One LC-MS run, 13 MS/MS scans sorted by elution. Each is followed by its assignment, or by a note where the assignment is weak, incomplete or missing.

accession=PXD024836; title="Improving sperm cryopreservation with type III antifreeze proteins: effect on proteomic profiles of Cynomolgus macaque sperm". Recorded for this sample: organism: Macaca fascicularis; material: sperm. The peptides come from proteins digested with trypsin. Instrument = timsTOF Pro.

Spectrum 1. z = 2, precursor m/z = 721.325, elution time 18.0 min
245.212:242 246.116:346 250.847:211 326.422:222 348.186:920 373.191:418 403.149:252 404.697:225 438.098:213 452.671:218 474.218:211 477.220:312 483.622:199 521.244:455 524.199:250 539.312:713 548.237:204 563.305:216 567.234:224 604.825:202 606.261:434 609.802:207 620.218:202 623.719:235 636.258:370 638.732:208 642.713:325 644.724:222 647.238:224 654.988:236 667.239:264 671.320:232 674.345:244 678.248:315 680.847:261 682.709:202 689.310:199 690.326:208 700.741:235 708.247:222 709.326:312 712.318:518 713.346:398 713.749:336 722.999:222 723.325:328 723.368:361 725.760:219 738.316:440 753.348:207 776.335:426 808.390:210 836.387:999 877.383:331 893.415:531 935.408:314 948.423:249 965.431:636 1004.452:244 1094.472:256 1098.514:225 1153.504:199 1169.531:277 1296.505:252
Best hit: no peptide assigned

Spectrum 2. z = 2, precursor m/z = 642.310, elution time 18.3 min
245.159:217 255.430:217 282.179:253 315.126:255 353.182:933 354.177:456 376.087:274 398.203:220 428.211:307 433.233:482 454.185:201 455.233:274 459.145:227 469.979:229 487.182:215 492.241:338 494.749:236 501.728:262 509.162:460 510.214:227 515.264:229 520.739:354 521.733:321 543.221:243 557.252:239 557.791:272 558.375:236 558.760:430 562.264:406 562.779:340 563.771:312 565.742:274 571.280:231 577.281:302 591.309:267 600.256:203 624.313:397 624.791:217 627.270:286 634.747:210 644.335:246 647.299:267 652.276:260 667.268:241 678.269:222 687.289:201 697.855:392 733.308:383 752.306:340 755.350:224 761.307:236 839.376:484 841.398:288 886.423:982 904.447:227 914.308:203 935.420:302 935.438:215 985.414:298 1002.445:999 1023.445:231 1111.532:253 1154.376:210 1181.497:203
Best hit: IS(-h2o)VYYNEATGGK
Est. probability: 35%
Runners-up: another sequence or form (confidence 65%)
Peak labels: y9 at 1002.445; y8 at 839.376; y5 at 433.233; y9-17 at 985.414; y9^2+ at 501.728; b3 at 282.179

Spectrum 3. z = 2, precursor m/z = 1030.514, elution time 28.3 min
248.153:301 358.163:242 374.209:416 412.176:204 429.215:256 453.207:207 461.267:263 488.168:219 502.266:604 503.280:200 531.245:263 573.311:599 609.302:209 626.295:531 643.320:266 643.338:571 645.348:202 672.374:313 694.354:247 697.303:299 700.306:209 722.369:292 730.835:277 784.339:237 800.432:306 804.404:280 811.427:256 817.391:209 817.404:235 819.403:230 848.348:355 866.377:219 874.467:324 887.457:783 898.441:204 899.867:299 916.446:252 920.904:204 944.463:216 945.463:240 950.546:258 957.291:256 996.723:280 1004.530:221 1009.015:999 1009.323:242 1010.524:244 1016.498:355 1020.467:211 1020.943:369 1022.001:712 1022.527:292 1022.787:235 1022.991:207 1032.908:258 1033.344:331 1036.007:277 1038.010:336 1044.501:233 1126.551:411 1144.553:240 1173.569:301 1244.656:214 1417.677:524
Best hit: TAK(carb)DALSSVQESQVAQQAR
Est. probability: 30%
Runners-up: (carb)-TAKDALSSVQESQVAQQAR (confidence 15%); another sequence or form (confidence 55%)
Positional isomers that this scan does not fully resolve.
Peak labels under the best match: y8 at 887.457; p-17^2+ at 1022.001; y4 at 502.266; y5 at 573.311; b6 at 643.338; b6-17 at 626.295; y13 at 1417.677; y3 at 374.209; y10-18 at 1126.551; y9 at 1016.498; y6 at 672.374; y7 at 800.432; b11 at 1173.569; b9 at 916.446; y10 at 1144.553; b8 at 817.404; b10 at 1044.501; y17^2+ at 944.463; b9-18 at 898.441

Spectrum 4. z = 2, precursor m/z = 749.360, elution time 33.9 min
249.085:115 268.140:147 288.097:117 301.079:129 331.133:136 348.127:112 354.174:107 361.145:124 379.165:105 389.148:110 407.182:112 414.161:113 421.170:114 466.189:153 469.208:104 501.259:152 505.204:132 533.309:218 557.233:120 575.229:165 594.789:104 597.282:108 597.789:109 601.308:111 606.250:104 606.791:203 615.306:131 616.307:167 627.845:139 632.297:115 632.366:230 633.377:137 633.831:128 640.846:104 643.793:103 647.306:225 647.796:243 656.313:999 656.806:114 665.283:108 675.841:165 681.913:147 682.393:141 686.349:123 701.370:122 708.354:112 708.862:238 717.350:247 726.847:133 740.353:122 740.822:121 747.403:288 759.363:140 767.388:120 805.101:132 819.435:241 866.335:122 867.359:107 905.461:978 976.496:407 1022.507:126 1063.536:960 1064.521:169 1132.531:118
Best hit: VSTM(ox)SASADVLAMAK
Est. probability: 90%
Peak labels: y13^2+ at 656.313; y9 at 905.461; y11 at 1063.536; y10 at 976.496; y7 at 747.403; y13-17^2+ at 647.796; y6 at 632.366; y13-18^2+ at 647.306; y5 at 533.309; p-18^2+ at 740.353; b9 at 866.335; y12-17^2+ iso1 at 597.789; y12-17^2+ at 597.282

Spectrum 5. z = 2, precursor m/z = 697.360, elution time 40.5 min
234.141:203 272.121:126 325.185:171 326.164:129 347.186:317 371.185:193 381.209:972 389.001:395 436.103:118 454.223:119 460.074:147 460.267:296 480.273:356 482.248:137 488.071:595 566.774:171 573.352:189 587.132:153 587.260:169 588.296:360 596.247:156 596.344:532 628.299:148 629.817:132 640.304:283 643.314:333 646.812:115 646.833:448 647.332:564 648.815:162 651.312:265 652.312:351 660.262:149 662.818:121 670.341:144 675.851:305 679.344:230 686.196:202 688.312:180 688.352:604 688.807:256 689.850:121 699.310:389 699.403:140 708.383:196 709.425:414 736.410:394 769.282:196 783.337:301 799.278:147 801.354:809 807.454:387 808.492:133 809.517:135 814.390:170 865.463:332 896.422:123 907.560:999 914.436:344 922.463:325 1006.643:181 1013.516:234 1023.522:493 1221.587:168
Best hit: TVT(-h2o)STDVDIVFSK
Est. probability: 45%
Runners-up: TVTS(-h2o)TDVDIVFSK (confidence 20%); T(-h2o)VTSTDVDIVFSK (confidence 20%)
Positional isomers that this scan does not fully resolve.
Peak labels under the best match: y3 at 381.209; b8 at 801.354; p-18^2+ at 688.352; y12^2+ iso1 at 647.332; y9 at 1023.522; y12^2+ at 646.833; y7 at 807.454; y11-18^2+ at 588.296; y4 at 480.273; b9 at 914.436; b8-18 at 783.337; y2 at 234.141; y6 at 708.383; b4 at 371.185; b6 at 587.260; int T(-h2o)ST at 272.121; b9-18 at 896.422; b5-18 at 454.223

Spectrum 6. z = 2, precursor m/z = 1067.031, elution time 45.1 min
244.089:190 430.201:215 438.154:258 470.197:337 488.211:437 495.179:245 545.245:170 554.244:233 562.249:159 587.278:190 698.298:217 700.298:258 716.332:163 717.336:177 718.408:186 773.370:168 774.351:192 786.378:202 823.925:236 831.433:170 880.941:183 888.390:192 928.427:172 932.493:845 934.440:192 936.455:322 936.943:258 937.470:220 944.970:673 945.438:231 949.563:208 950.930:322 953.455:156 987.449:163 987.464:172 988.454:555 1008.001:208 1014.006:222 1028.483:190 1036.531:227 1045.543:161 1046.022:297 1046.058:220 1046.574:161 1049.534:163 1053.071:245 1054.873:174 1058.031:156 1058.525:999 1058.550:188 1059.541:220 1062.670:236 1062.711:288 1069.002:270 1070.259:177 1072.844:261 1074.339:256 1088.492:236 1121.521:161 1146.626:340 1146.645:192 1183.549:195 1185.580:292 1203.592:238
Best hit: MIQDGK(carb)GDVTITNDGATILK
Est. probability: 50%
Runners-up: (carb)-MIQDGKGDVTITNDGATILK (confidence 5%); another sequence or form (confidence 45%)
Positional isomers that this scan does not fully resolve.
Peak labels under the best match: p-17^2+ at 1058.525; y9 at 932.493; y18^2+ at 944.970; b4 at 488.211; y18-17^2+ at 936.455; b10 at 1088.492; b18^2+ at 937.470; b8 at 888.390; y11 at 1146.645; y17^2+ at 880.941; b9 at 987.464; b5 at 545.245; b7 at 773.370; b6 at 716.332; p-18^2+ at 1058.031

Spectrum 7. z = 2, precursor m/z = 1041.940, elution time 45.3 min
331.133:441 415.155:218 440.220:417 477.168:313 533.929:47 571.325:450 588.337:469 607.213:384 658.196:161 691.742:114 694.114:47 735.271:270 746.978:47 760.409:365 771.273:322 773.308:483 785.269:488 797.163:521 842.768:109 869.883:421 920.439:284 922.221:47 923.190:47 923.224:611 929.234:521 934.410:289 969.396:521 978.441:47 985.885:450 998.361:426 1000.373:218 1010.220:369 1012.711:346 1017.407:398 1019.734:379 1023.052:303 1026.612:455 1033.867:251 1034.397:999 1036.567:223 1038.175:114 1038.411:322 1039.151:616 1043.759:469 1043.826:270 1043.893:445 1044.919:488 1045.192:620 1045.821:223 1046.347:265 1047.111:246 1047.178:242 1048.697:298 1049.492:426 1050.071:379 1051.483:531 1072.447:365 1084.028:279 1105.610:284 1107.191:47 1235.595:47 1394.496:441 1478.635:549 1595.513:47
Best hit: SEEMQQDSVEC(cam)ATQALEK
Est. probability: 65%
Runners-up: another sequence or form (confidence 35%)
Peak labels: b9 at 1034.397; y5 at 588.337; b12 at 1394.496; y9 at 1049.492; y7 at 760.409; b4 at 477.168; y8 at 920.439; y11 at 1235.595

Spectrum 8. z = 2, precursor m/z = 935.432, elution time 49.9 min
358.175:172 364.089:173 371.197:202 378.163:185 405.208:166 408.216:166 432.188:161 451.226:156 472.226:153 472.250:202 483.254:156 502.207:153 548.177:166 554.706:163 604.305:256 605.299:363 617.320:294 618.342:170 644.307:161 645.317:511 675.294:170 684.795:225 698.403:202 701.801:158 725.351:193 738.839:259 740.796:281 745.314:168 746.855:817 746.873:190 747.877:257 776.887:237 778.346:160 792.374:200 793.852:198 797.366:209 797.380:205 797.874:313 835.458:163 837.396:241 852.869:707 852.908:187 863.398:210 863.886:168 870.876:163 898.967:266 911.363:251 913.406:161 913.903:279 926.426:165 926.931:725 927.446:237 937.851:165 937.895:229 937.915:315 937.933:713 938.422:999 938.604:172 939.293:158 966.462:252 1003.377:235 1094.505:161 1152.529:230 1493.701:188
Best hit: FETPGIMQFTNEEK(carb)R
Est. probability: 80%
Runners-up: another sequence or form (confidence 20%)
Peak labels: y12^2+ at 746.855; p-17^2+ at 926.931; b6 at 645.317; a6 at 617.320; y4 at 604.305; y7 at 966.462; b10 at 1152.529; y13^2+ at 797.380; b3 at 378.163; p-18^2+ at 926.426; y8 at 1094.505

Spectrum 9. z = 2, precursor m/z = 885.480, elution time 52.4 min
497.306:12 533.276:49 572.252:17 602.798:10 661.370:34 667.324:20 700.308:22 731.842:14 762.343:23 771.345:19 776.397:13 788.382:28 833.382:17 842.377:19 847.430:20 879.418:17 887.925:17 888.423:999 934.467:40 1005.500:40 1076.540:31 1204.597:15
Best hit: VGLQVVAVK(carb)APGFGDNR
Est. probability: 35%
Runners-up: another sequence or form (confidence 65%)
Peak labels: y7 at 762.343; y8 at 833.382; b5 at 497.306

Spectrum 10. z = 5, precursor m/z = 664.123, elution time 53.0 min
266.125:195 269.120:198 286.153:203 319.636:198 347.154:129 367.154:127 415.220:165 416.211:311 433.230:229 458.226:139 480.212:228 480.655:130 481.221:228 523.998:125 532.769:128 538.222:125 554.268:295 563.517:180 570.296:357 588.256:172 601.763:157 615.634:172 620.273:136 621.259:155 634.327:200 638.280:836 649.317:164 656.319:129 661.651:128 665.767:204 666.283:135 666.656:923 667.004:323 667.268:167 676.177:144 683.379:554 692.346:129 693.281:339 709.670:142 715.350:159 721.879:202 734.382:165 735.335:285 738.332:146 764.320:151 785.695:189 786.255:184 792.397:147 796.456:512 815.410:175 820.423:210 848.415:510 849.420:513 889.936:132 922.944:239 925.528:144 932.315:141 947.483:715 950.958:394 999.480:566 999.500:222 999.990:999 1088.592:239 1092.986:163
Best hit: VDHQTGPIVWGEPGTN(deam)GQHAFYQLIHQGTK
Est. probability: 80%
Runners-up: VDHQTGPIVWGEPGTNGQ(deam)HAFYQLIHQGTK (confidence 5%); another sequence or form (confidence 15%)
Positional isomers that this scan does not fully resolve.
Peak labels under the best match: y18^3+ at 666.656; b6 at 638.280; b9 at 947.483; y6 at 683.379; b8 iso1 at 849.420; y7 at 796.456; b8 at 848.415; y17^2+ at 950.958; y5 at 570.296; y4-17 at 416.211; b7 at 735.335; y4 at 433.230; b4 at 480.212; y18^2+ at 999.500; a8 at 820.423; int VW at 286.153; y12^2+ at 721.879; y4-18 at 415.220; b6-17 at 621.259; y19^3+ at 709.670; b6-18 at 620.273

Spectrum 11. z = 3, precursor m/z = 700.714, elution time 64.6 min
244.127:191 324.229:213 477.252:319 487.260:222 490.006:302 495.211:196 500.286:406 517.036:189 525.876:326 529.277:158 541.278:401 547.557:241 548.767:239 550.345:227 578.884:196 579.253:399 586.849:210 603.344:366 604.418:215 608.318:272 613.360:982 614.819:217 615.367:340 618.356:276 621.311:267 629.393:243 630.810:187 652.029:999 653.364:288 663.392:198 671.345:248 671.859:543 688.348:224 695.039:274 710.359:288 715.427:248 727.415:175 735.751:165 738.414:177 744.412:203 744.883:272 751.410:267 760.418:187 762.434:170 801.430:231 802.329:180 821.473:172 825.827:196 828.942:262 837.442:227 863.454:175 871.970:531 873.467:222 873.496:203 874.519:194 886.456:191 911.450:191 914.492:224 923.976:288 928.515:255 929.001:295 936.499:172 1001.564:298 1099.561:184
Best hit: FPIAAQVDKEQLFPAAQVK
Est. probability: 30%
Runners-up: another sequence or form (confidence 70%)
Peak labels: y6 at 613.360; y16^2+ at 871.970; b5 at 500.286; b10-18^2+ at 541.278; b9-17^2+ at 477.252; y9 at 1001.564; p-17^3+ at 695.039; y17^2+ at 928.515; b13^2+ at 744.412; b10 at 1099.561; b7 at 727.415; y16-17^2+ at 863.454

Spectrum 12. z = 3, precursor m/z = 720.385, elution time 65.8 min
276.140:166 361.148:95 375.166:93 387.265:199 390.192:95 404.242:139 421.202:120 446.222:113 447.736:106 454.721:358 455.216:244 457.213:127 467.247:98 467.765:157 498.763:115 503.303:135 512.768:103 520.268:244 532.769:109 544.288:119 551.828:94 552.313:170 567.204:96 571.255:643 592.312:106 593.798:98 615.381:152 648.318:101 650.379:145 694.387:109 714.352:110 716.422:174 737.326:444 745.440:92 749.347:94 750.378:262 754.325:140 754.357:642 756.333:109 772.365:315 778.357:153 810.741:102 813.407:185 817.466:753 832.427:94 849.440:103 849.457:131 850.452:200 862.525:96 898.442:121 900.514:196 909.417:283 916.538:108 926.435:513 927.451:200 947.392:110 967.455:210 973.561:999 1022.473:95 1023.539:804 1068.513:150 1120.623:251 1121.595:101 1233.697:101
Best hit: HGVYNP(ox)NKIFGVTTLDIVR
Est. probability: 70%
Runners-up: another sequence or form (confidence 30%)
Peak labels: y9 at 973.561; y7 at 817.466; b5 at 571.255; b8 at 926.435; b8-18^2+ at 454.721; b8-17 at 909.417; y10 at 1120.623; b8-17^2+ at 455.216; b9^2+ at 520.268; y3 at 387.265; y6 at 716.422; b3-18 at 276.140; y5 at 615.381; b4 at 457.213; a8 at 898.442; y8 at 916.538; y11 at 1233.697; b10^2+ at 593.798

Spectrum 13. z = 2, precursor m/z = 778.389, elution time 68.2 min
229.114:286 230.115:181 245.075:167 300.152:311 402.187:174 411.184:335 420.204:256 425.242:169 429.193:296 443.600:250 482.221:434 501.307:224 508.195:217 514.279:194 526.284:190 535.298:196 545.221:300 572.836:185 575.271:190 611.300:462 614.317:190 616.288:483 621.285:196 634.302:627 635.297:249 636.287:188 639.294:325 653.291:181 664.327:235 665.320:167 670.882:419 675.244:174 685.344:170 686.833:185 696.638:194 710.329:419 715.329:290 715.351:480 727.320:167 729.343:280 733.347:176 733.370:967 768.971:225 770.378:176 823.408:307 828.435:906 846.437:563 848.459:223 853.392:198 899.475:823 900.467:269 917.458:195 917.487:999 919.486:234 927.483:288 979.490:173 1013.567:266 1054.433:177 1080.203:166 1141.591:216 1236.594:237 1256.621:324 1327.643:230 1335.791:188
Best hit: DLADE(-h2o)LALVDVASDK
Est. probability: 60%
Runners-up: DLAD(-h2o)ELALVDVASDK (confidence 25%)
Positional isomers that this scan does not fully resolve.
Peak labels under the best match: y9 at 917.487; y7 at 733.370; y8-18 at 828.435; y9-18 at 899.475; y6 at 634.302; y8 at 846.437; y6-18 at 616.288; y7-18 at 715.351; a6 at 611.300; b7 at 710.329; int LADE(-h2o) at 411.184; b6 at 639.294; y12 at 1256.621; b3 at 300.152; b8 at 823.408; b2 at 229.114; y9-17 at 900.467; y4 at 420.204; y13^2+ at 664.327; y13 at 1327.643; b5-18 at 508.195; y11 at 1141.591; b6-18 at 621.285; y4-18 at 402.187